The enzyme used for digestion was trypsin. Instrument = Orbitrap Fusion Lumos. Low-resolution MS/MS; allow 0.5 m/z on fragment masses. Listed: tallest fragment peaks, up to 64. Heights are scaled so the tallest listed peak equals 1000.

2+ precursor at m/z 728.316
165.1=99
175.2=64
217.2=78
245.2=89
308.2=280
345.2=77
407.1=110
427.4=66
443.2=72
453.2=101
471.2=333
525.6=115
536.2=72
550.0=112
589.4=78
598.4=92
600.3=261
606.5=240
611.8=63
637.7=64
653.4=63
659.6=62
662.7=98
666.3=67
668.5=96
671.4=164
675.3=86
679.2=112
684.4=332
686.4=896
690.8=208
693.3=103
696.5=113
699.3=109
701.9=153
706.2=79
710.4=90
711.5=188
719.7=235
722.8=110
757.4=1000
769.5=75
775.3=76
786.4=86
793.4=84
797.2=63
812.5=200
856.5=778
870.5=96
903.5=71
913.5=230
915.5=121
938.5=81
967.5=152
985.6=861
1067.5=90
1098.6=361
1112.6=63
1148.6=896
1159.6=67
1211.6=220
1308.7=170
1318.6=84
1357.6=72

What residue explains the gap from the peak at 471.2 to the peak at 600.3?
The step is 129.1; glutamate (E) has residue mass 129.0 and matches it.

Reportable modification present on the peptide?
Yes, list oxidation on M1 and carbamidomethylation on C2.

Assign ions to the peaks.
[(175.2, "y1 +R"), (345.2, "y3 +VA"), (589.4, "y5 +ED"), (686.4, "y6 +P"), (757.4, "y7 +A"), (856.5, "y8 +V"), (985.6, "y9 +E"), (1148.6, "y10 +Y"), (1308.7, "y11 +C[Carbamidomethyl]"), (308.2, "b2 +M[Oxidation]C[Carbamidomethyl]"), (471.2, "b3 +Y"), (600.3, "b4 +E"), (699.3, "b5 +V"), (668.5, "y6-H2O"), (967.5, "y9-H2O"), (453.2, "b3-H2O"), (671.4, "a5")]

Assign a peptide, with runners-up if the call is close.
1. M[Oxidation]C[Carbamidomethyl]YEVAPEDVAR - 0.99

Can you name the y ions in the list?
y1, y3, y5, y6, y7, y8, y9, y10 and y11.

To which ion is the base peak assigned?
Assignment for m/z 757.4: y7, i.e. the last 7 residues (APEDVAR), charge 1+.